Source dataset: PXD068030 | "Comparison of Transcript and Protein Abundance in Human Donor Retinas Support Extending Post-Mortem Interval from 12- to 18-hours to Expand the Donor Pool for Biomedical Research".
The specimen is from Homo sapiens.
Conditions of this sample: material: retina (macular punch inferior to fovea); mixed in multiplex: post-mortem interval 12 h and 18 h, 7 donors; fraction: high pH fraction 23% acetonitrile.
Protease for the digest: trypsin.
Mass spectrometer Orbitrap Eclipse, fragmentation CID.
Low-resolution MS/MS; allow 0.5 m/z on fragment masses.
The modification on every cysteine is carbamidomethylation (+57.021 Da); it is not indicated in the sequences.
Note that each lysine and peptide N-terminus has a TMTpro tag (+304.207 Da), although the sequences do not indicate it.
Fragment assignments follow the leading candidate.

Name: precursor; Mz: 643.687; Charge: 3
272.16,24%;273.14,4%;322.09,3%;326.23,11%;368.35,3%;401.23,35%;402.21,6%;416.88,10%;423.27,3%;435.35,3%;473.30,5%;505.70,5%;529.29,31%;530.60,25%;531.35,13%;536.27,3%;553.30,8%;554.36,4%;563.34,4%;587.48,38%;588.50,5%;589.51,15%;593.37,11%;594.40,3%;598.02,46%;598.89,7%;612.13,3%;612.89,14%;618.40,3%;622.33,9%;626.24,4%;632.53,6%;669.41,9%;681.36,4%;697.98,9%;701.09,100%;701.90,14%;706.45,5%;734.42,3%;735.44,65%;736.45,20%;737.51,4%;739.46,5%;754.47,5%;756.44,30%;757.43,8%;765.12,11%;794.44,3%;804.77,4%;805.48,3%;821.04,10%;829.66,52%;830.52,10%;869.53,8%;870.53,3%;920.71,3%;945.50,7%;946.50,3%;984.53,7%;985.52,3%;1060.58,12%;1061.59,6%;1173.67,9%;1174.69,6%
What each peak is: 272.16 [y2 +PR], 401.23 [y3 +E], 529.29 [y4 +Q], 756.44 [y6 +NI], 869.53 [y7 +I], 435.35 [y7++], 984.53 [y8 +D], 598.02 [y10++ +PL], 622.33 [b3 +MGE], 735.44 [b4 +L], 416.88 [b5++ +P], 945.50 [b6 +L], 1060.58 [b7 +D], 1173.67 [b8 +I], 587.48 [b8++], 701.09 [b10++ +NI], 765.12 [b11++ +Q], 829.66 [b12++ +E], 402.21 [y3 isotope], 736.45 [b4 isotope], 757.43 [y6 isotope], 870.53 [y7 isotope], 946.50 [b6 isotope], 985.52 [y8 isotope], 1061.59 [b7 isotope], 1174.69 [b8 isotope]
Likeliest peptide: MGELPLDINIQEPR, probability 99%
Modifications: only the fixed ones | Formula: C78[13C]7H142N20[15N]2O26S | Matched intensity: 69% | Cleavages seen: 9 of 13 | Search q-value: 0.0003 | Order not fixed by the main ion series: M1-E3, N9-I10, P13-R14